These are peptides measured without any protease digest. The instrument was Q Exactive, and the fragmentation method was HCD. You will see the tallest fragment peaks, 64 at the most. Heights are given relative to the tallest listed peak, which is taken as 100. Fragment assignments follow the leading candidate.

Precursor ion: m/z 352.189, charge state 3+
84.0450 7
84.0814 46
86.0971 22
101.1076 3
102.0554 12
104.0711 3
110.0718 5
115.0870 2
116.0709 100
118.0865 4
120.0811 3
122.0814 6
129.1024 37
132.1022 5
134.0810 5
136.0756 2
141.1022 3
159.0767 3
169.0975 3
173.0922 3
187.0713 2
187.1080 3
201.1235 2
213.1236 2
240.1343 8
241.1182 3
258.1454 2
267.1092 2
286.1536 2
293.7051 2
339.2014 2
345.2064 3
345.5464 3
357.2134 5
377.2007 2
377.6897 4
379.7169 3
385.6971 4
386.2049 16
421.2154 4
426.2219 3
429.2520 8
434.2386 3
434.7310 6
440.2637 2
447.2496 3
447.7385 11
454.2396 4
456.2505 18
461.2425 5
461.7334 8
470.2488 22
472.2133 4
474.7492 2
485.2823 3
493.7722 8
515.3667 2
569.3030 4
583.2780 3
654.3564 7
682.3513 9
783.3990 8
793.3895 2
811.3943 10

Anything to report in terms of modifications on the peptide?
No, there is none to report.

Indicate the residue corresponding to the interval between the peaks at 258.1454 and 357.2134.
The observed gap, 99.0680, agrees with the residue mass of valine (V), 99.0684.

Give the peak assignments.
116.07 = y1, 187.11 = y2, 440.26 = y4, 569.30 = y5, 258.15 = b2, 357.21 = b3, 386.20 = b6++, 434.73 = b7++, 470.25 = b8++, 169.10 = y2-H2O, 240.13 = b2-H2O, 241.12 = b2-NH3, 339.20 = b3-H2O, 377.20 = b6-H2O++, 377.69 = b6-NH3++, 426.22 = b7-NH3++, 461.24 = b8-H2O++, 461.73 = b8-NH3++, 101.11 = a1, 454.24 = int ERPA, 84.05 = imm. E-H2O, 84.08 = imm. K-NH3, 102.06 = imm. E

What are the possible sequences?
KEVEERPAP
Certainty: near certain

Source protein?
Actin-related protein 2/3 complex subunit 1B (ARPC1B, O15143), residues 174 to 182.

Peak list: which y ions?
y1, y2, y4 and y5.